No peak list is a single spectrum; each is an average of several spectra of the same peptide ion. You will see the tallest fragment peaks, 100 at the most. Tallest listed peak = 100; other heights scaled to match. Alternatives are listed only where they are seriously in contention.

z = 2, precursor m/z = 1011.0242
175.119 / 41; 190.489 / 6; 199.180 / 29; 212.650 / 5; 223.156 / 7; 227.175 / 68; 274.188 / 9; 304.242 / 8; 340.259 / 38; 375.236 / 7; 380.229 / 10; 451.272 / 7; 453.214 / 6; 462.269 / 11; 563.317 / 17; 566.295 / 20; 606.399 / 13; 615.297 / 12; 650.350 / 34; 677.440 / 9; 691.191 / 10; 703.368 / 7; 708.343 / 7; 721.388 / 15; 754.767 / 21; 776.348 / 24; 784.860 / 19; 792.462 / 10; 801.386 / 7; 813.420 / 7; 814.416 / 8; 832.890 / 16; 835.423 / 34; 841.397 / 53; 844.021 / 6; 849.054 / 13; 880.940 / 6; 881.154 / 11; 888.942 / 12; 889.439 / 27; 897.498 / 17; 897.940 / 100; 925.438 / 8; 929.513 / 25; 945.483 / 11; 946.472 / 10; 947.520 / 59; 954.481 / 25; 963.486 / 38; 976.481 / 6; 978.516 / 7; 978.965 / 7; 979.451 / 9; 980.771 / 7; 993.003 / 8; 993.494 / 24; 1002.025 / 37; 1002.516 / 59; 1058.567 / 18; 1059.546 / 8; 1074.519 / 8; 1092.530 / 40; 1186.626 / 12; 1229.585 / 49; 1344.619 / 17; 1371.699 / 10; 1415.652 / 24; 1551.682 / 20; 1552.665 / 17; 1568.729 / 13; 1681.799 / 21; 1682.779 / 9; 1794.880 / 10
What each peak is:
y1+: 175.119
y2+: 274.188
y3+: 375.236
y4+: 462.269
y5+: 563.317
y6+: 650.350
y7+: 721.388
y8+: 835.423
y9+: 963.486
y10+: 1092.530
y11+: 1229.585
y11++: 615.297
y12+: 1344.619
y13+: 1415.652
y13++: 708.343
y15+: 1681.799
y15++: 841.397
y16+: 1794.880
y16++: 897.940
y17++: 954.481
b2+: 227.175
b3+: 340.259
b5+: 606.399
b6+: 677.440
b7+: 792.462
b8+: 929.513
b9+: 1058.567
b10+: 1186.626
b12+: 1371.699
y7-H2O+: 703.368
y9-H2O+: 945.483
y9-NH3+: 946.472
y10-H2O+: 1074.519
y15-NH3++: 832.890
y16-H2O++: 888.942
y16-NH3++: 889.439
a2+: 199.180
parent-H2O++: 1002.025
parent-NH3++: 1002.516
int IL(ox)H: 380.229
int IL(ox)HA: 451.272
int L(ox)HAD: 453.214
y15+ isotope: 1682.779
ID: ILIL(ox)HADHEQNASTSTVR (near certain, 99%)
Modifications: oxidation on L4 | Matched intensity: 72% | Bonds covered: 16 of 17 | Protein: Citrate synthase (gltA, P0ABH7) | Position in protein: 223-240 | Organism: Escherichia coli

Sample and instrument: The origin of the sample is Escherichia coli. Fragmentation was done with HCD.